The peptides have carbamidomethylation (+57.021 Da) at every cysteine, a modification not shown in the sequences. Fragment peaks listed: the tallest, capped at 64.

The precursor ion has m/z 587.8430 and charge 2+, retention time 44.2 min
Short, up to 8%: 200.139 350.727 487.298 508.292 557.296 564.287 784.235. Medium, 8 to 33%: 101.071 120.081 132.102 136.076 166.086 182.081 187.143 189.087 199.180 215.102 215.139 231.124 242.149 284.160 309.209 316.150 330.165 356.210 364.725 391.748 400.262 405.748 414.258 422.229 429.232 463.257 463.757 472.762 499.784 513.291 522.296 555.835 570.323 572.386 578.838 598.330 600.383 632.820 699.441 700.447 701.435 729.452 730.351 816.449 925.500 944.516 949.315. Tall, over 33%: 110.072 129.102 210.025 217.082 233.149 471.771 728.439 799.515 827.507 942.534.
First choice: RKTTLQVDTL
Est. probability: 99%
Alternative assignments: none
PTMs: none
Elemental formula: C50H91N15O17
Precursor mass error: -0.2 ppm
Explained intensity: 61%
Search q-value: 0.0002
Observed mass: 1173.671 Da
Fragment ions:
- 132.102: y_1
- 233.149: y_2
- 487.298: b_4
- 600.383: b_5
- 728.439: b_6
- 364.725: b_6++
- 827.507: b_7
- 414.258: b_7++
- 942.534: b_8
- 471.771: b_8++
- 522.296: b_9++
- 215.139: y_2-H2O
- 330.165: y_3-H2O
- 429.232: y_4-H2O
- 557.296: y_5-H2O
- 356.210: b_6-NH3++
- 405.748: b_7-NH3++
- 925.500: b_8-NH3
- 463.257: b_8-NH3++
- 513.291: b_9-H2O++
- 572.386: a_5
- 700.447: a_6
- 799.515: a_7
- 578.838: precursor-H2O++
- 189.087: int. DT-CO
- 215.102: int. VD
- 217.082: int. DT
- 242.149: int. LQ
- 316.150: int. VDT
- 101.071: imm. Q

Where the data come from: Sampled organism(s): Homo sapiens. Sample conditions: material: prefrontal cortex, sarkosyl-insoluble filament extract; clinical group: FTLD-TDP type C; extract: sarkosyl-insoluble, chymotrypsin digest; fraction: 3. Protease for the digest: chymotrypsin. MS instrument: Q Exactive Plus | fragmentation: HCD.